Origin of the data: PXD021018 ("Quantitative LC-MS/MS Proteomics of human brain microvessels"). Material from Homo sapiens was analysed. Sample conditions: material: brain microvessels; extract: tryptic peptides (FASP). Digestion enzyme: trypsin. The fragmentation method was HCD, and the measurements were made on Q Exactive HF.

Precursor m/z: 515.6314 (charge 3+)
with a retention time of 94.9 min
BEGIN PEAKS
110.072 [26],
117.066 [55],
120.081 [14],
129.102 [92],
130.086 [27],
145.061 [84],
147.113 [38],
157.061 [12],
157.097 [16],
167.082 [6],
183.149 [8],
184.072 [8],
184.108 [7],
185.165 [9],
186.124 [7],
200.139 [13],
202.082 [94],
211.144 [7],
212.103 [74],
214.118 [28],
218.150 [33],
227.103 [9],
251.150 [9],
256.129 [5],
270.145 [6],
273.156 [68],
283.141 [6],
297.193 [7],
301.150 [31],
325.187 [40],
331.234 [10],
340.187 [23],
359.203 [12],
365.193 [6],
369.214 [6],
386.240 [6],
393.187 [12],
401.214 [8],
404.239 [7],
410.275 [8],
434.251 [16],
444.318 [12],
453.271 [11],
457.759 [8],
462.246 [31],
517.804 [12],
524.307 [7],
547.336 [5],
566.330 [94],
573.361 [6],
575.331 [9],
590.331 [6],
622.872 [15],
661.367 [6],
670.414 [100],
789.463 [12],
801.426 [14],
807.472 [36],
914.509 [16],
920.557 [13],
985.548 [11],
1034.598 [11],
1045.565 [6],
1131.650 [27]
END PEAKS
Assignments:
147.113  y1
218.150  y2
331.234  y3
444.318  y4
573.361  y5
670.414  y6
807.472  y7
404.239  y7²⁺
920.557  y8
1034.598  y9
517.804  y9²⁺
1131.650  y10
566.330  y10²⁺
622.872  y11²⁺
145.061  b2
202.082  b3
301.150  b4
129.102  y1-H2O
130.086  y1-NH3
200.139  y2-H2O
789.463  y7-H2O
184.072  b3-H2O
283.141  b4-H2O
117.066  a2
273.156  a4
157.097  internal GV
183.149  internal LP-CO
184.108  internal PN-CO
211.144  internal LP
212.103  internal PN
214.118  internal GGV
227.103  internal PE
251.150  internal IH
325.187  internal LPN
340.187  internal PEL
365.193  internal NIH
453.271  internal PELL
462.246  internal PNIH
524.307  internal PELLA
110.072  Imm-H
Peptide call: SGGVLPNIHPELLAK
Match probability: 0.99
Intensity explained: 85% | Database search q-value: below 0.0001 | Protein: Core histone macro-H2A.1 (MACROH2A1, O75367) | Species: Homo sapiens | Observed mass: 1543.872 Da | Peptide ends: one end was not made by the enzyme | Stretches of unproven order: S1-G2